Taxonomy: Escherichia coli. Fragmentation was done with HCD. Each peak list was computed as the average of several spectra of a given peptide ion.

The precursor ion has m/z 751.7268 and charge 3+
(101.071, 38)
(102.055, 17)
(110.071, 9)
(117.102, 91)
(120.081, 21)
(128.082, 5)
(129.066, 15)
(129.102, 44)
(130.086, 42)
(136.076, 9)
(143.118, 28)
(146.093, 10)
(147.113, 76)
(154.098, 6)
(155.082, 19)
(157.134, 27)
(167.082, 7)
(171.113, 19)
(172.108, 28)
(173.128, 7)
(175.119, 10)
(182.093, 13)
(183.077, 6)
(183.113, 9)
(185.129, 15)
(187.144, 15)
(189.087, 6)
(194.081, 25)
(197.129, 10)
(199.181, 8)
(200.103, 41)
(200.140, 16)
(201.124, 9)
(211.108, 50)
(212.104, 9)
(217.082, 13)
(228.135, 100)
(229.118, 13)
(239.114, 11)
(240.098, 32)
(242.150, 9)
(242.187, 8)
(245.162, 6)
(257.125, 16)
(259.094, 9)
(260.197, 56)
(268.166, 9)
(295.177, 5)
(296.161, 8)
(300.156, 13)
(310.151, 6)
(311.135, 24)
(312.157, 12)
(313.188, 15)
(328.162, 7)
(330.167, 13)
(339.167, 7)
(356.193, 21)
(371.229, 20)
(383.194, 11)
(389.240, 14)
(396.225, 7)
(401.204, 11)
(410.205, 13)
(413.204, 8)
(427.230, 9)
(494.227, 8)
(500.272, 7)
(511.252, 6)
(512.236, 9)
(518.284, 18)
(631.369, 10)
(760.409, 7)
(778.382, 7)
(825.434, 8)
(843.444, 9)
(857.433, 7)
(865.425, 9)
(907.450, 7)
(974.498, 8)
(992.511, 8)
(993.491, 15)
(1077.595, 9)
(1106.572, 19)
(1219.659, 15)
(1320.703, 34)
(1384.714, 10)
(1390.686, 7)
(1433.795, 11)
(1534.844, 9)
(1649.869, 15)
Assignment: VQQAIDTITLLQM(ox)EIEELK with a sodium ion in place of a proton (+21.982 Da) (unlocalised)
Match probability: 99%
Not ruled out: none found
Marked peaks:
101.071	immonium Q
102.055	immonium E
129.102	y1-H2O
130.086	y1-NH3
147.113	y1
200.140	a2
211.108	b2-NH3
228.135	b2
242.187	y2-H2O
260.197	y2
313.188	internal QAI
328.162	internal QQA
339.167	b3-NH3
356.193	b3
371.229	y3-H2O
389.240	y3
410.205	b4-NH3
427.230	b4
500.272	y4-H2O
518.284	y4
631.369	y5
760.409	y6
825.434	y14-CH4SO++
843.444	y7-CH4SO
857.433	y14++
907.450	y7
974.498	b9-H2O
992.511	b9
1649.869	y14-CH4SO